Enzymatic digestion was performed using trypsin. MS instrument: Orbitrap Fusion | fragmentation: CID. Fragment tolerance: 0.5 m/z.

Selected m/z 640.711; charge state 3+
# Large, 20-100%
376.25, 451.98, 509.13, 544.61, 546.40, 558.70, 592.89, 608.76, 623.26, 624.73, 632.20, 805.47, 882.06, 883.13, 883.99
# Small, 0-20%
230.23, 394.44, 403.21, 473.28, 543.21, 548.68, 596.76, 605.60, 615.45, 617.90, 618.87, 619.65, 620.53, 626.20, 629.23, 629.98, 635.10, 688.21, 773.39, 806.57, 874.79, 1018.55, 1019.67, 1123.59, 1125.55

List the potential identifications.
[TMT6plex]-K[TMT6plex]AEDNVC[Carbamidomethyl]VK[Acetyl]K[TMT6plex], 99%

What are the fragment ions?
- y1, 376.25
- b3++, 394.44
- y4++, 403.21
- b4++, 451.98
- b5++, 509.13
- y2, 546.40
- b6++, 558.70
- b7-H2O++, 629.23
- y8++, 632.20
- b8++, 688.21
- b9++, 773.39
- y4, 805.47
- y4 13C, 806.57
- y6, 1018.55
- y6 13C, 1019.67

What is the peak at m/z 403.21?
m/z 403.21 is labelled y4++, which refers to the last 4 residues (CVKK), charge 2+.

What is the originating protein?
Proliferation marker protein Ki-67 (MKI67, P46013), residues 3235 to 3244.

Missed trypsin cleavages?
The sequence shows 1: after K1.

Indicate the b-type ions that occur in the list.
b3, b4, b5, b6, b8 and b9.